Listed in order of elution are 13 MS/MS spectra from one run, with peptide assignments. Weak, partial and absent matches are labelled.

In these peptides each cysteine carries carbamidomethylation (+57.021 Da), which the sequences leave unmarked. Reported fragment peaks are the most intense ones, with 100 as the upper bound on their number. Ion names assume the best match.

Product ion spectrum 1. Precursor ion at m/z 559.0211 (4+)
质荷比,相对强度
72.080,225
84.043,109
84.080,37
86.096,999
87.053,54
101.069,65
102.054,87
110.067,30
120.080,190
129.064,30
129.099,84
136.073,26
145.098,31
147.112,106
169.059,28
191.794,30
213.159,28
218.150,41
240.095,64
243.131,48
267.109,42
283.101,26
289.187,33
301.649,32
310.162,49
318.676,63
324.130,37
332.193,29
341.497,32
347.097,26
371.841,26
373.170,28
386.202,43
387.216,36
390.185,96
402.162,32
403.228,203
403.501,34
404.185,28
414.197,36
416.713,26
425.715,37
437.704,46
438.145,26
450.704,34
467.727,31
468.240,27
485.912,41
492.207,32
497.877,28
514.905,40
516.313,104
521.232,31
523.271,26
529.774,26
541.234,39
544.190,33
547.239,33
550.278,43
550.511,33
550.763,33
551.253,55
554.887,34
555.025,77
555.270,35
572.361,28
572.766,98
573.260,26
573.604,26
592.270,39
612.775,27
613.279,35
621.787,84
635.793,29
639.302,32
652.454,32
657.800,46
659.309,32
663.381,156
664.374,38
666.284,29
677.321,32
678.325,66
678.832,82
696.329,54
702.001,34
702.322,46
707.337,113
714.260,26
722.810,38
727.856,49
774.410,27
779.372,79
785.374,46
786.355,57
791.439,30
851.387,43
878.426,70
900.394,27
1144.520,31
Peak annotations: y1 +K at 147.112, y2 +A at 218.150, y3 +A at 289.187, y3++ at 145.098, y4 +N at 403.228, y5 +I at 516.313, y6 +F at 663.381, y6++ at 332.193, y7 +Q at 791.439, y11++ at 621.787, y12++ +L at 678.325, y13++ +V at 727.856, y14++ +D at 785.374, y19+++ at 707.337, b5 at 551.253, b7 +ID at 779.372, b7++ at 390.185, b8 +V at 878.426, y4-NH3 at 386.202, y7-NH3 at 774.410, y11-H2O++ at 612.775, y11-NH3++ at 613.279, internal VL at 213.159, internal EH at 267.109, internal GEH at 324.130, imm. V at 72.080, imm. E-H2O at 84.043, imm. K-NH3 at 84.080, imm. L/I at 86.096, imm. Q at 101.069, imm. E at 102.054, imm. F at 120.080, y12++ isotope at 678.832
Matches:
* LGEHNIDVLEGNEQFINAAK with a sodium ion in place of a proton (+21.982 Da); the site is not settled: 90%

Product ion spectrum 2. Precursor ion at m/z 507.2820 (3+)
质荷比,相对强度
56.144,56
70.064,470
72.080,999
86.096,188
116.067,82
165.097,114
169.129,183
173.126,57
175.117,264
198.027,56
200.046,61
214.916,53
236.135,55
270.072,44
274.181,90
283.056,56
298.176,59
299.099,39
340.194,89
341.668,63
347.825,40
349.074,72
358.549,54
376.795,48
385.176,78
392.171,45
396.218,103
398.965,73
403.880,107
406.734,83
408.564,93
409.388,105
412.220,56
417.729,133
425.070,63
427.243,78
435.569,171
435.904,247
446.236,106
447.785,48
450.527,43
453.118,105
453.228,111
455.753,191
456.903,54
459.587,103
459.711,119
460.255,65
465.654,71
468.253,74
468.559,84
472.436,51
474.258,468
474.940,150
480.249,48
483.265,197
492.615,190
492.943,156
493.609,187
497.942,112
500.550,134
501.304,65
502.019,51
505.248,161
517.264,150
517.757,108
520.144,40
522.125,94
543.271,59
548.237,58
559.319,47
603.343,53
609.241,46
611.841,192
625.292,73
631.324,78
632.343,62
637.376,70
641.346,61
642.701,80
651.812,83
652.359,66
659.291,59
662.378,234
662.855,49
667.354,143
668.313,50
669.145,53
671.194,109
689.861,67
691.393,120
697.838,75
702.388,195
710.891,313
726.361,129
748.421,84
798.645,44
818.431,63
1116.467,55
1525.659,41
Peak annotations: -
Matches: none found

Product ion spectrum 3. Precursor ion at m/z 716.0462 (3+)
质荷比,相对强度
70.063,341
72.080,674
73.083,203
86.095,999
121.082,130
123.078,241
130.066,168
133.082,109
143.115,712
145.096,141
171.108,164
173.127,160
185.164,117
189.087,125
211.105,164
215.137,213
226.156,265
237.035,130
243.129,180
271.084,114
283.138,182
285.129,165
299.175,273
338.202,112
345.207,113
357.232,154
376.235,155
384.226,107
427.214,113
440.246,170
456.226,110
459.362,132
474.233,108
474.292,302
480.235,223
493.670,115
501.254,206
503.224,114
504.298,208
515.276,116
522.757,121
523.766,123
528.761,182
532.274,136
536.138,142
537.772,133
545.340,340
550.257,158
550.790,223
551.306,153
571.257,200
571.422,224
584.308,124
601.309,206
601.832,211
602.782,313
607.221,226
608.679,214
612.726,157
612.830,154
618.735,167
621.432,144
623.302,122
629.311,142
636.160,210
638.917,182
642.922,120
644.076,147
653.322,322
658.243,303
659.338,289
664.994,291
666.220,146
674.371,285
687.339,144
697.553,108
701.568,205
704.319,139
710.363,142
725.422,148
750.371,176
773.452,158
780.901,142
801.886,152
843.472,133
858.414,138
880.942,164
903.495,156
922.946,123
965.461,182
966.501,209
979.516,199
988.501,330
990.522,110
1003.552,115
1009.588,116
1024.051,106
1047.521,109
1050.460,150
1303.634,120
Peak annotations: y5 at 545.340, y6 +E at 674.371, y7 +V at 773.452, y9 +SE[+14.0157] at 1003.552, y10++ +P at 550.790, y17++ at 988.501, y17+++ at 659.338, b5 at 532.274, b9++ at 523.766, b12++ +PSE[+14.0157] at 687.339, y15-NH3++ at 880.942, y17-H2O++ at 979.516, precursor-NH3+++ at 710.363, internal PSE[+14.0157]V at 427.214, imm. P at 70.063, imm. V at 72.080, imm. L/I at 86.095
Matches:
* VAPTYHLYTPSE[+14.0157]VEAVISR: 40%
* other: 60%

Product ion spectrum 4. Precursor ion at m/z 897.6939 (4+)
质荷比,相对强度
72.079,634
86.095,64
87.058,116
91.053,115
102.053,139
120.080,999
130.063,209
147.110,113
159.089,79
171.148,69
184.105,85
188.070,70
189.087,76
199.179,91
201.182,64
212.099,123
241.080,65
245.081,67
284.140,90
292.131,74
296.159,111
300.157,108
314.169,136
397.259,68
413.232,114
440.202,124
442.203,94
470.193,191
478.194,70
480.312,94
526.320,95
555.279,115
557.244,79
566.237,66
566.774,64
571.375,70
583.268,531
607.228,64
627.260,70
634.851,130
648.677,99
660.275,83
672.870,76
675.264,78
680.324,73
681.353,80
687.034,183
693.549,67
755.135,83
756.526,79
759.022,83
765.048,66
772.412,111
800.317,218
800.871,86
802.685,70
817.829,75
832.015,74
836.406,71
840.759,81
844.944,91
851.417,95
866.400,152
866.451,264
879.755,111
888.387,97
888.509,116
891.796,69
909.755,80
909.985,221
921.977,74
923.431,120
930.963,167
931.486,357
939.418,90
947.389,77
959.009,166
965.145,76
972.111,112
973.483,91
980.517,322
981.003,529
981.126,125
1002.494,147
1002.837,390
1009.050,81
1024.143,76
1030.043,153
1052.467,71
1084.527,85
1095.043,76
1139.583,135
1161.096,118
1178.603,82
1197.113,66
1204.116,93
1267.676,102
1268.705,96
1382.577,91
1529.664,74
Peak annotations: y1 +K at 147.110, y3 +HL at 397.259, y14++ at 772.412, y16++ +ST at 866.451, y17++ +E at 930.963, y18++ +V at 980.517, y19++ +V at 1030.043, y19+++ at 687.034, y21++ +DF at 1161.096, y28+++ at 1002.494, b2 +NP at 212.099, b4 +EE at 470.193, b5 +I at 583.268, b6 +P at 680.324, b7 +W at 866.400, b8 +G at 923.431, b9 +E at 1052.467, b13 at 1382.577, b14 +F at 1529.664, y17-H2O++ at 921.977, b5-NH3 at 566.237, a2 at 184.105, a5 at 555.279, imm. V at 72.079, imm. L/I at 86.095, imm. F at 120.080, imm. W at 159.089
Matches:
* NPEEIPWGESGADFVVESTGVFTDKDK[+43.0058]AAAHLK: 40%
* NPEEIPWGESGADFVVESTGVFTDK[+43.0058]DKAAAHLK: 30%
* other: 30%
The peaks do not settle the modification site.

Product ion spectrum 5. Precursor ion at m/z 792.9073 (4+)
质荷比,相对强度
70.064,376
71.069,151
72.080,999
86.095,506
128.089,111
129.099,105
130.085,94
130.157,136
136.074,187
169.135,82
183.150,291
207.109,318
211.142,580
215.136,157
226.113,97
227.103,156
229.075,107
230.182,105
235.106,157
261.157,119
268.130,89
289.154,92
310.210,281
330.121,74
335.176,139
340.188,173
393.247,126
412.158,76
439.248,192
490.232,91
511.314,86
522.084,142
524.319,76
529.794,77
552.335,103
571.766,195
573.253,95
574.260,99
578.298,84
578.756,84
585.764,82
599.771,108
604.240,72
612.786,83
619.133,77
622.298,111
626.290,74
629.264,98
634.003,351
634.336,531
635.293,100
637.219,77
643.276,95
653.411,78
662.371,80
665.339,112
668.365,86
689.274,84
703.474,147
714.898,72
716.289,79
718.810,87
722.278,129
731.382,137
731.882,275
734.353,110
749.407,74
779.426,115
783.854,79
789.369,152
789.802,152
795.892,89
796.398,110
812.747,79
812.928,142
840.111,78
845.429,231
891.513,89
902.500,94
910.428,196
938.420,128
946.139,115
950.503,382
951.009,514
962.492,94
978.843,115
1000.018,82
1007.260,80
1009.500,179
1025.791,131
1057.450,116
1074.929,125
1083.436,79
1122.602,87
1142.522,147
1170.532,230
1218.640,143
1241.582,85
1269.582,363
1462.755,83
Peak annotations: y8 at 910.428, y9 +V at 1009.500, y13++ at 731.382, y14++ +E at 795.892, y15++ +V at 845.429, y17++ +PI at 950.503, y17+++ at 634.003, y26+++ at 978.843, b2 +YA at 235.106, b9 at 1057.450, b10 +L at 1170.532, b11 +V at 1269.582, y1-NH3 at 130.085, y11-NH3 at 1218.640, a10 at 1142.522, internal LVP at 310.210, internal PEI at 340.188, internal PEILV at 552.335, imm. P at 70.064, imm. V at 72.080, imm. L/I at 86.095, imm. Y at 136.074, y17+++ isotope at 634.336, y14++ isotope at 796.398, y17++ isotope at 951.009
Matches:
* YAVICQENGLVPIVEPEILVDGPHDIEK plus a sodium ion in place of a proton (+21.982 Da), site not determined: 40%
* other: 60%

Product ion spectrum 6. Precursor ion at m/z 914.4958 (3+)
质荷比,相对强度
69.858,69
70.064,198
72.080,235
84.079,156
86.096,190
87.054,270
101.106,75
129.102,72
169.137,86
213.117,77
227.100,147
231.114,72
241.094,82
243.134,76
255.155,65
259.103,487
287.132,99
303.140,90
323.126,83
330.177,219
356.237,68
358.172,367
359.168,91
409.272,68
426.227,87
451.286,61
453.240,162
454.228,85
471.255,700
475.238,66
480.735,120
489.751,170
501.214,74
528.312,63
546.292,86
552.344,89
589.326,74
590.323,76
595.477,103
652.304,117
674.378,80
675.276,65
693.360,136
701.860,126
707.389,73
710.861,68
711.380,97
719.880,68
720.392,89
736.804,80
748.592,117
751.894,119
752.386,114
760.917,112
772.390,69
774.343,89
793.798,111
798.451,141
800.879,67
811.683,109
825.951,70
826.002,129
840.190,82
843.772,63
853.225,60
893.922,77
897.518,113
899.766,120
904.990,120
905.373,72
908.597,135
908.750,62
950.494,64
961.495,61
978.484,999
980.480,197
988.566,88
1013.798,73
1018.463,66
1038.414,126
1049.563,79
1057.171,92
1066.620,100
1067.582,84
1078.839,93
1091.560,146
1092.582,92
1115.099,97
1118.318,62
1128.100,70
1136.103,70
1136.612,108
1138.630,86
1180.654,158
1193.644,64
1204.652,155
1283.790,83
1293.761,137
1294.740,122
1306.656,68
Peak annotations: y6 at 589.326, y7 +Y at 752.386, y9 +PE at 978.484, y9++ at 489.751, y10 +L at 1091.560, y10++ at 546.292, y11 +L at 1204.652, y21++ at 1136.103, b3 +SGN at 259.103, b4 +V at 358.172, b5 +L at 471.255, b14++ at 719.880, b16++ +VL at 825.951, y1-H2O at 129.102, y9-H2O++ at 480.735, b3-H2O at 241.094, b5-H2O at 453.240, b5-NH3 at 454.228, b8-H2O at 720.392, a4 at 330.177, internal GTQ at 287.132, internal PVALK[+43.0058] at 552.344, imm. P at 70.064, imm. V at 72.080, imm. K-NH3 at 84.079, imm. L/I at 86.096, imm. N at 87.054, imm. K at 101.106, y21++ isotope at 1136.612
Matches:
* SGNVLPVALK[+43.0058]EGETVLLPEYGGTQVK: 35%
* other: 65%

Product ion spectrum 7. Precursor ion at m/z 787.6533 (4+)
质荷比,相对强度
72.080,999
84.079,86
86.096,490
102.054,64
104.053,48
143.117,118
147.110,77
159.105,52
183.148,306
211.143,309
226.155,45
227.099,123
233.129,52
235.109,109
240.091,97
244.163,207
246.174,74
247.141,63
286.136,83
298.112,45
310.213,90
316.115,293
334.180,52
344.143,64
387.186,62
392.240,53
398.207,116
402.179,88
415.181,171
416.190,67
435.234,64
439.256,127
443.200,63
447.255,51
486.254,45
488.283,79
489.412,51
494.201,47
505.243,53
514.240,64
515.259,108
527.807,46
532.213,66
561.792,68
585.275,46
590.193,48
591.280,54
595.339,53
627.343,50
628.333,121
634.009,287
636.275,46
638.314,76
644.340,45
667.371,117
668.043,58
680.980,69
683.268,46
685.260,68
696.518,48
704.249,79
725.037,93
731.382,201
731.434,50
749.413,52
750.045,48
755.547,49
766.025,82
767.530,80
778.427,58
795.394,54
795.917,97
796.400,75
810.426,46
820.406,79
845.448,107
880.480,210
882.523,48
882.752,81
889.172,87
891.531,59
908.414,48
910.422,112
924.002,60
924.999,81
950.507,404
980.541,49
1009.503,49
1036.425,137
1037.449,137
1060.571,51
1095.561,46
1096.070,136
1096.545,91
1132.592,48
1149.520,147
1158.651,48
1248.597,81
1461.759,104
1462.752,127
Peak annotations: y7 at 795.394, y7++ at 398.207, y8 +D at 910.422, y9 +V at 1009.503, y9++ at 505.243, y10++ +L at 561.792, y13 +PEI at 1461.759, y13++ at 731.382, y14++ +E at 795.917, y15++ +V at 845.448, y17++ +PI at 950.507, y17+++ at 634.009, b2 +YA at 235.109, b3 +V at 334.180, b4 +I at 447.255, b9 at 1036.425, b10 +L at 1149.520, b11 +V at 1248.597, y4-H2O at 486.254, internal LVP at 310.213, internal ICQ at 402.179, internal EN[+0.9840]GL at 415.181, internal PIVE at 439.256, internal PEILVD at 667.371, imm. V at 72.080, imm. L/I at 86.096, imm. E at 102.054, y13 isotope at 1462.752
Matches:
* YAVICQEN[+0.9840]GLVPIVEPEILVDGPHDIEK: 80%
* YAVICQ[+0.9840]ENGLVPIVEPEILVDGPHDIEK: 10%
The peaks do not settle the modification site.

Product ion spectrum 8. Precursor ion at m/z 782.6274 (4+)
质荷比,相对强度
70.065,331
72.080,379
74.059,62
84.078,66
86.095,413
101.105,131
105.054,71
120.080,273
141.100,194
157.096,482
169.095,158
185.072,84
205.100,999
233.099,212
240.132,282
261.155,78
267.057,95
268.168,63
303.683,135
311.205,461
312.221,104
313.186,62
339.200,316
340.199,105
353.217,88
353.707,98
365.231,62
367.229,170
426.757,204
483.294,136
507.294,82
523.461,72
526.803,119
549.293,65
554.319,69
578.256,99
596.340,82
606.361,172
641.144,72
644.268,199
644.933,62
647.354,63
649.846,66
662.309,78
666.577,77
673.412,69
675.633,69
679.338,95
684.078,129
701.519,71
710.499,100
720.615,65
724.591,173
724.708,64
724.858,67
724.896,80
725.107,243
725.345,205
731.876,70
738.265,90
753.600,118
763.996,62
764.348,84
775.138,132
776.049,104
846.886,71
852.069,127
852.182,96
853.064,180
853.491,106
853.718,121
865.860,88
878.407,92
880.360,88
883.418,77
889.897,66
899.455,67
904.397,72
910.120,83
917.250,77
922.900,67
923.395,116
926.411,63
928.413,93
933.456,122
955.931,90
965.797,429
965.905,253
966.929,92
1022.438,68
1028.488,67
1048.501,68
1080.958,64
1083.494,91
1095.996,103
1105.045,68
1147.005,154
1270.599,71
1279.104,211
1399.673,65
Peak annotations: -
Matches: unidentified

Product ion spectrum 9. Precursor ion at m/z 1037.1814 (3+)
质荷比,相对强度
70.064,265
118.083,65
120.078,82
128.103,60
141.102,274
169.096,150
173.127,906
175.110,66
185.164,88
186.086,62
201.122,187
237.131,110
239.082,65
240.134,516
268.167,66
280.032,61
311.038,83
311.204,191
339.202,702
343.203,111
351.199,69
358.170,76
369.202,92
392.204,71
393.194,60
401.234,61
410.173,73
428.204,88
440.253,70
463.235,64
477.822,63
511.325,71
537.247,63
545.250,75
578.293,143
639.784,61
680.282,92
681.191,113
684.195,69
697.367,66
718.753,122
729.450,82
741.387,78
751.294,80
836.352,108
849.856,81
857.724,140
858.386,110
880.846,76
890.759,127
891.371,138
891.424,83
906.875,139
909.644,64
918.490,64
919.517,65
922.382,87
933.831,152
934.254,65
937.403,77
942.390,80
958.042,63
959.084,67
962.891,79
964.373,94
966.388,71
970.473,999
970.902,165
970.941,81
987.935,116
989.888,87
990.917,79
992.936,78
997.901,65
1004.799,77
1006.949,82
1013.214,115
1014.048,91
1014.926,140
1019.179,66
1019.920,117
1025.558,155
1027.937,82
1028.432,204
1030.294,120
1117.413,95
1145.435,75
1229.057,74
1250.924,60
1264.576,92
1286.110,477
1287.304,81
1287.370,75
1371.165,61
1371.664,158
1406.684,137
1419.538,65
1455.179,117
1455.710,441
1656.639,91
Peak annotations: y3 +MNK at 392.204, y4 +A at 463.235, y24++ at 1286.110, y26++ +AV at 1371.165, y27++ +A at 1406.684, y28+++ +P at 970.473, b2 +TV at 201.122, b5 +PAA at 440.253, y23-NH3++ at 1229.057, b4-H2O at 351.199, a2 at 173.127, internal PAA at 240.134, internal VPA at 268.167, internal VPAA at 339.202, imm. P at 70.064, y26++ isotope at 1371.664
Matches:
* TVPAAVPAIVFLSGGQSEEEATLNLNAMNK with a calcium ion in place of two protons (+37.947 Da) (unlocalised): 40%
* other: 60%

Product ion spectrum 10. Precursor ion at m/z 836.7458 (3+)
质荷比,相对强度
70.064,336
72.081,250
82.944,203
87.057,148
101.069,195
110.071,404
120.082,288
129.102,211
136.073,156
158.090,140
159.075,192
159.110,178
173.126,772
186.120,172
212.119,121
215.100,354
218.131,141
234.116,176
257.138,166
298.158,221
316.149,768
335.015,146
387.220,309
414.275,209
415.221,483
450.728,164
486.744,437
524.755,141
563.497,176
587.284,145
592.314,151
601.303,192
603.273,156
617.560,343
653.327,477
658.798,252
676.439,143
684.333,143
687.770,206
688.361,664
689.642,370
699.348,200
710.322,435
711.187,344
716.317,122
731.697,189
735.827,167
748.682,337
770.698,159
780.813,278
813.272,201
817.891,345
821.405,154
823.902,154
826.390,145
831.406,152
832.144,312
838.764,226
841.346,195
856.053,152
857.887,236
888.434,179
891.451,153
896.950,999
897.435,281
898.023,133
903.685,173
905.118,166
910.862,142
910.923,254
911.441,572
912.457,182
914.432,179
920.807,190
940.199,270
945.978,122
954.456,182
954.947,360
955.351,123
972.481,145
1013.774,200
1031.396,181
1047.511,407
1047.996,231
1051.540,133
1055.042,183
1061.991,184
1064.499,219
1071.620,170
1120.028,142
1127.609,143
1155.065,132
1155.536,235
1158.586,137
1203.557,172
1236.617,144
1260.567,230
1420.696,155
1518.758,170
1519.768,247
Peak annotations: y6 at 688.361, y8 +HF at 972.481, y8++ at 486.744, y10 +SV at 1158.586, y11++ +F at 653.327, y12 +D at 1420.696, y15++ +PFK at 896.950, y16++ +D at 954.456, y17++ +W at 1047.511, y18+++ +V at 731.697, b3 +SLD at 316.149, b4 +V at 415.221, b5 +W at 601.303, b6 +D at 716.317, b10 at 1203.557, b15++ at 910.923, y1-NH3 at 158.090, y15-NH3++ at 888.434, b12-H2O++ at 710.322, a2 at 173.126, a4 at 387.220, imm. P at 70.064, imm. V at 72.081, imm. H at 110.071, imm. F at 120.082
Matches:
* SLDVWDPFKDFSVHFPSELSR: 90%
Calculated mass: 2507.2121 Da
Cleavages seen: 9 of 20

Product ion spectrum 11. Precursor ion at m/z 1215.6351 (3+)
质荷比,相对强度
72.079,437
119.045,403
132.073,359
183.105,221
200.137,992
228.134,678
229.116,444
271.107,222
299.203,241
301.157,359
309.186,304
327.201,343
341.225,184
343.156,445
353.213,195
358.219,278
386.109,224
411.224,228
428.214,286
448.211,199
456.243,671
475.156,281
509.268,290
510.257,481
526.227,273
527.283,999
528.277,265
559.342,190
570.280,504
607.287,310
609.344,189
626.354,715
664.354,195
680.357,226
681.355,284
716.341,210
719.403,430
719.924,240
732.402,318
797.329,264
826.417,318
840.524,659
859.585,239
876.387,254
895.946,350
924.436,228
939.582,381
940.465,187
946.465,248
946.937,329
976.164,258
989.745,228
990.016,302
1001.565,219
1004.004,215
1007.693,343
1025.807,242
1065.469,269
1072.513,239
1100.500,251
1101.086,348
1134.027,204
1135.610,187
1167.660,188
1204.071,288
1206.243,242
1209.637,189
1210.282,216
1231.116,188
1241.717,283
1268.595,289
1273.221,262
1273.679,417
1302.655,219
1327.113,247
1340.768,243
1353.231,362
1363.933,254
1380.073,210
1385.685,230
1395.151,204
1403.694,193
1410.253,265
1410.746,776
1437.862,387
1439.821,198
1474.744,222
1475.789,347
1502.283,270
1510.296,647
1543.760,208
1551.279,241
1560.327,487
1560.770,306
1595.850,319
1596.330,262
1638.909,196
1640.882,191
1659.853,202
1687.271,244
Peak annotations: -
Matches: none found

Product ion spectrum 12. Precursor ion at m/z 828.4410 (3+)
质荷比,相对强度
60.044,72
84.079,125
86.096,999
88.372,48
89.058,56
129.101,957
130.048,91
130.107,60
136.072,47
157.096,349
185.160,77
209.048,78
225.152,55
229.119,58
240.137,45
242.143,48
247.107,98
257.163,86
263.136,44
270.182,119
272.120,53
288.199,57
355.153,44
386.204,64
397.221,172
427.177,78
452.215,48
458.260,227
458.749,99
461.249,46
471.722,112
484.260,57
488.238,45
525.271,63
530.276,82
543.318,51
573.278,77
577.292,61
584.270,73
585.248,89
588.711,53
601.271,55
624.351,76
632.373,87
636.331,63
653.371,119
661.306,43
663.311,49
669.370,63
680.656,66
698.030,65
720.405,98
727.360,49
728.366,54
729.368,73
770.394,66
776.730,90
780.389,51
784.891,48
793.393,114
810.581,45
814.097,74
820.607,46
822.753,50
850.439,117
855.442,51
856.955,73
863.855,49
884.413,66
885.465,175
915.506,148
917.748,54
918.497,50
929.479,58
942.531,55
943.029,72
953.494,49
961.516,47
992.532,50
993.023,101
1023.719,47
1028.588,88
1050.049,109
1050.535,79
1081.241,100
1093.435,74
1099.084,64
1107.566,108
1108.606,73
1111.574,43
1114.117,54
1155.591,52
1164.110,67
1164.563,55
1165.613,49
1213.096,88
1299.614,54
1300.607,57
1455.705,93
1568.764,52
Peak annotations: y2 +PF at 263.136, y5 +LQK at 632.373, y7 +PW at 915.506, y7++ at 458.260, y8 +I at 1028.588, y14++ at 856.955, y15++ +G at 885.465, y17++ +TI at 992.532, y18++ +D at 1050.049, y19++ +D at 1107.566, y20++ +I at 1164.110, b2 +GV at 157.096, b3 +I at 270.182, b6 +DDT at 601.271, b14 at 1455.705, b14++ at 728.366, b15 +I at 1568.764, b15++ at 784.891, y20-NH3++ at 1155.591, a2 at 129.101, precursor-NH3+++ at 822.753, internal ID at 229.119, internal IPW at 397.221, internal PWLQK at 653.371, imm. K-NH3 at 84.079, imm. L/I at 86.096, a2 isotope at 130.107
Matches:
* GVIDDTIGEGTHFLIPWLQKPF: 99%
Calculated mass: 2482.2896 Da
Cleavages seen: 11 of 21

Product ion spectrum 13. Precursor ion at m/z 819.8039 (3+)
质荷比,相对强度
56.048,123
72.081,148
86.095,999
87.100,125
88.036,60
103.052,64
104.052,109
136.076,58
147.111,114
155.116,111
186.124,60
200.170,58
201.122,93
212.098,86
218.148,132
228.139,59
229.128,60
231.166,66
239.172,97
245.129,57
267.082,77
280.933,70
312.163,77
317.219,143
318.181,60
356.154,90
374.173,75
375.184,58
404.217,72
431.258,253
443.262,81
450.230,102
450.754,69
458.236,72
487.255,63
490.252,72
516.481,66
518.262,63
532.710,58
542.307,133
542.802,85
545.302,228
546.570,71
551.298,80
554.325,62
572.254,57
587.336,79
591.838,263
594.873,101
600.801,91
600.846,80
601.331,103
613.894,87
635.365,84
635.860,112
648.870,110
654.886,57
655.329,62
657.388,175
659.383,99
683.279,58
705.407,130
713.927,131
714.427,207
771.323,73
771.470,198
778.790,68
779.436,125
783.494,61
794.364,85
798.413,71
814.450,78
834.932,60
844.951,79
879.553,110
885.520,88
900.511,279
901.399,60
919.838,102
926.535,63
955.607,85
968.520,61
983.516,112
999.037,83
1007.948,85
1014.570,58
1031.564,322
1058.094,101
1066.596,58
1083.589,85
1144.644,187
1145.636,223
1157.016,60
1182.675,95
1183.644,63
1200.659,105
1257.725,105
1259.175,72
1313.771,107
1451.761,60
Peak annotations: y1 +K at 147.111, y2 +A at 218.148, y3 +V at 317.219, y7 at 771.470, y8 +E at 900.511, y8++ at 450.754, y9 +M at 1031.564, y10 +I at 1144.644, y11 +L at 1257.725, b4 at 431.258, b6 +GG at 545.302, b12++ at 551.298, b13 +V at 1200.659, b13++ at 600.846, b14 +L at 1313.771, b14++ at 657.388, b15++ +I at 713.927, b16++ +M at 779.436, y2-NH3 at 201.122, b11-NH3 at 983.516, b12-H2O at 1083.589, b12-H2O++ at 542.307, b12-NH3++ at 542.802, b13-H2O at 1182.675, b13-NH3 at 1183.644, b13-H2O++ at 591.838, b14-NH3++ at 648.870, b15-NH3++ at 705.407, internal GK[+43.0058] at 229.128, internal IM at 245.129, internal GLF at 318.181, internal IME at 374.173, internal LIME at 487.255, imm. V at 72.081, imm. L/I at 86.095, imm. M at 104.052, b15++ isotope at 714.427
Matches:
* IGLFGGAGVGK[+43.0058]TVLIMELINNVAK: 20%
* [+43.0058]-IGLFGGAGVGKTVLIMELINNVAK: 5%
* other: 75%
The peaks do not settle the modification site.

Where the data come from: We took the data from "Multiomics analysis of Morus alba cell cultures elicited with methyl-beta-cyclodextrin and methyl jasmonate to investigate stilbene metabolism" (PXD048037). The sample originates from Morus alba. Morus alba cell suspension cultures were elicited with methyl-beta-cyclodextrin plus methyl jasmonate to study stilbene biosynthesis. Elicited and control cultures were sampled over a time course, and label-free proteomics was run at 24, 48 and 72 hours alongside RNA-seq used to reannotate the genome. Experimental condition: material: suspension culture cells; extract: total protein, phenol extraction, tryptic digest. Proteins were subjected to digestion with trypsin. Instrument: 6550 iFunnel Q-TOF LC/MS; fragmentation: CID.